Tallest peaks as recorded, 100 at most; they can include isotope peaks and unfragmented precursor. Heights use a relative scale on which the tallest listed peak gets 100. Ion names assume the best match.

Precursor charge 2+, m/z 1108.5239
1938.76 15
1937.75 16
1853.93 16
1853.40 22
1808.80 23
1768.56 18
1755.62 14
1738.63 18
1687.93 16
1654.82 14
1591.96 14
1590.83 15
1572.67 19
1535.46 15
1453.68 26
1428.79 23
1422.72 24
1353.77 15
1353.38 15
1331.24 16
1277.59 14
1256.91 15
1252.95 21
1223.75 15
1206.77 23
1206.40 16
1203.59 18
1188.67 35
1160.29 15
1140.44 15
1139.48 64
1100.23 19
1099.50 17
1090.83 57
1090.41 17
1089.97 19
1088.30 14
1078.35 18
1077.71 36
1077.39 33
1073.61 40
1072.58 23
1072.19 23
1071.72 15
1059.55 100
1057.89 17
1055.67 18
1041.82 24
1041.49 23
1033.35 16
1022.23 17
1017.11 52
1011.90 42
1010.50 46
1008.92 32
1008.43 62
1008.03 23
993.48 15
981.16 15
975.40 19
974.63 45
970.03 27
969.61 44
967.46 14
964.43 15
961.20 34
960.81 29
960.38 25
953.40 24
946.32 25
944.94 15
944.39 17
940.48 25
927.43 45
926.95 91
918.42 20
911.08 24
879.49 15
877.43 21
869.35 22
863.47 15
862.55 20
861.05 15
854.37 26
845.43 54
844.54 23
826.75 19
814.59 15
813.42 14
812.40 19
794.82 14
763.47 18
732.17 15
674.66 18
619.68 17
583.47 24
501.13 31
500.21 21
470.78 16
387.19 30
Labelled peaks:
y8	1010.50
y9	1139.48
y11	1353.77
y14	1654.82
y15	1755.62
y16(2+)	926.95
y17(2+)	1008.43
b9	964.43
b10	1077.71
b11	1206.77
b13	1422.72
b16	1808.80
b17	1937.75
b17(2+)	969.61
y8-NH3	993.48
b8-H2O	845.43
b11-H2O	1188.67
prec-H2O(2+)	1099.50
y9 M+1	1140.44
b17 M+1	1938.76
Best candidate: VTYPTSDVTIETDKEEELF
Conf.: very strong
Mods: none
Chemical formula: C98H150N20O38
Calculated mass: 2215.0420 Da
Matched intensity: 26%
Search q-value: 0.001
From protein: Ferredoxin (AB1Y20_021597, A0AB34JKM0)
Protein's organism: Prymnesium parvum

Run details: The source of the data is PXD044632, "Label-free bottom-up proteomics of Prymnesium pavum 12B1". The analysed material came from Prymnesium parvum. Protease: trypsin. Acquisition: CID on Orbitrap Fusion. Low-resolution MS/MS; allow 0.5 m/z on fragment masses.